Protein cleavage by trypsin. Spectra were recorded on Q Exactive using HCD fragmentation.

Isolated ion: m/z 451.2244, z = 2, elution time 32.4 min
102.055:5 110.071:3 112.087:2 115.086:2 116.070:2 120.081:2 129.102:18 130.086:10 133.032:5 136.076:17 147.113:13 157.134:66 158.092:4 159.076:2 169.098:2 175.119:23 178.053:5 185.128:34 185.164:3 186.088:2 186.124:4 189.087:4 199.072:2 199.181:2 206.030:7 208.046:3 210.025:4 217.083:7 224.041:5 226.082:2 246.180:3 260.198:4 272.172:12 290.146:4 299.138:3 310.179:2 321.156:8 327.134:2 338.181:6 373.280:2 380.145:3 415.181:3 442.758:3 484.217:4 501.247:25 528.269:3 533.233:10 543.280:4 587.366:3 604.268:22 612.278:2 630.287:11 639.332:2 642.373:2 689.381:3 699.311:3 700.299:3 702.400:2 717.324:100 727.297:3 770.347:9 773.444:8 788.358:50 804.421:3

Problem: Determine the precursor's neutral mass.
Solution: Subtract 1.00728 from the m/z and multiply the result by 2: 900.434 Da.

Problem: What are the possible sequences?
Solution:
- LASEYYR	99%

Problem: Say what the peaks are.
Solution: 102.06: imm E; 112.09: imm R-NH3; 136.08: imm Y; 157.13: a2; 158.09: y1-NH3; 159.08: internal AS; 175.12: y1; 185.13: b2; 189.09: internal SE-CO; 199.07: internal SE-H2O; 217.08: internal SE; 299.14: internal YY-CO; 321.16: y2-NH3; 327.13: internal YY; 338.18: y2; 380.15: internal SEY; 484.22: y3-NH3; 501.25: y3; 612.28: y4-H2O; 630.29: y4; 699.31: y5-H2O; 700.30: y5-NH3; 717.32: y5; 770.35: y6-H2O; 788.36: y6